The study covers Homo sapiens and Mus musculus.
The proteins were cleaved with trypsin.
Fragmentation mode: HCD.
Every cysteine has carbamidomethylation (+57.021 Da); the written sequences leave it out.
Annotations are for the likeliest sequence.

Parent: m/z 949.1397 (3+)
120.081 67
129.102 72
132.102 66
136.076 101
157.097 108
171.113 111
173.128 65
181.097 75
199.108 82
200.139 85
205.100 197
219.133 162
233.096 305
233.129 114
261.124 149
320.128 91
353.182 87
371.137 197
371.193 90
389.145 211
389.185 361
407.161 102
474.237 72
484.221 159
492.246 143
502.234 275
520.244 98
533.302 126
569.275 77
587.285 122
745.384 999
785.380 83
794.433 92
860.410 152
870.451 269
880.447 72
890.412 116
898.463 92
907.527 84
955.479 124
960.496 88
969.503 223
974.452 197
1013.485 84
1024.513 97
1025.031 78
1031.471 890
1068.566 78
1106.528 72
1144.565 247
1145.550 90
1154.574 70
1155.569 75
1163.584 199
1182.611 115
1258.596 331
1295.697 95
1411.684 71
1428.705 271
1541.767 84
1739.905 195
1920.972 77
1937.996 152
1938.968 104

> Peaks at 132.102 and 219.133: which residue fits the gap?
Measured gap 87.031 versus residue mass 87.032: a match to serine (S).

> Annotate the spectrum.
{"y1 +I": 132.102, "y2 +S": 219.133, "y5 +RGT": 533.302, "y7 +PD": 745.384, "y8 +D": 860.410, "y9 +N": 974.452, "y10 +G": 1031.471, "y11 +L": 1144.565, "y12 +N": 1258.596, "y14 +GL": 1428.705, "y15 +L": 1541.767, "y17 +PT": 1739.905, "y17++": 870.451, "y19 +PT": 1937.996, "y19++": 969.503, "y22++ +PYQ": 1163.584, "b2 +TM": 233.096, "b3 +S": 320.128, "b4 +S": 407.161, "b5 +I": 520.244, "b10": 1106.528, "y14-NH3": 1411.684, "y19-NH3": 1920.972, "y19-H2O++": 960.496, "y20-H2O++": 1024.513, "y20-NH3++": 1025.031, "y22-H2O++": 1154.574, "b4-H2O": 389.145, "b5-H2O": 502.234, "b8-H2O": 890.412, "a2": 205.100, "a5": 492.246, "LG internal": 171.113, "PT-H2O internal": 181.097, "PT internal": 199.108, "PY-CO internal": 233.129, "PY internal": 261.124, "PYQ internal": 389.185, "PYQPT internal": 587.285, "immonium Y": 136.076}

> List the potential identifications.
TMSSIPYQPTPTLGLNLGNDPDRGTSI
Reliability: high

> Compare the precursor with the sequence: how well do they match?
Taking 949.1394 as the calculated m/z, the error equals +0.3 ppm.